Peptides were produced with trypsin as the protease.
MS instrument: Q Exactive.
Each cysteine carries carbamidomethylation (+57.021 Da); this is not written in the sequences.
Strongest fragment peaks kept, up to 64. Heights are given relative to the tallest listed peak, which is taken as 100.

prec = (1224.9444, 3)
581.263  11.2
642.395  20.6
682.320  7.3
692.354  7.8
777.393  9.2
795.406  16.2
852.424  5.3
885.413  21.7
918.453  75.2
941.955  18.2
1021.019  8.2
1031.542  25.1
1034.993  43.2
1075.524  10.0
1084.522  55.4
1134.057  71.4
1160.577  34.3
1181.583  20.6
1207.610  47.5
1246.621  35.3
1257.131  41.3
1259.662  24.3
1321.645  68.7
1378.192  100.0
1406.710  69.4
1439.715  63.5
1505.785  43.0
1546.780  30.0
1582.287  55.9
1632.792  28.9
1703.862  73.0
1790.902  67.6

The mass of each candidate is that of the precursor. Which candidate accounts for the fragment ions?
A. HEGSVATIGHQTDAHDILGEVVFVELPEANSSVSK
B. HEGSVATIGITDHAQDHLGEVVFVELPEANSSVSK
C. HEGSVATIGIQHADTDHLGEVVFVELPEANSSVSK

Candidate B.

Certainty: 0.99
Peaks accounted for: 581.26 -> b6, 682.32 -> b7, 692.35 -> y7, 777.39 -> b8-H2O, 795.41 -> b8, 852.42 -> b9, 885.41 -> b17^2+, 918.45 -> y9, 941.96 -> b18^2+, 1021.02 -> y19^2+, 1031.54 -> y10, 1034.99 -> b20^2+, 1075.52 -> b21-H2O^2+, 1084.52 -> b21^2+, 1134.06 -> b22^2+, 1160.58 -> y11, 1181.58 -> b12, 1207.61 -> b23^2+, 1246.62 -> y23^2+, 1257.13 -> b24^2+, 1259.66 -> y12, 1321.65 -> b25^2+, 1378.19 -> b26^2+, 1406.71 -> y13, 1439.72 -> y27^2+, 1505.79 -> y14, 1546.78 -> y29^2+, 1582.29 -> y30^2+, 1632.79 -> b16, 1703.86 -> y33^2+, 1790.90 -> y17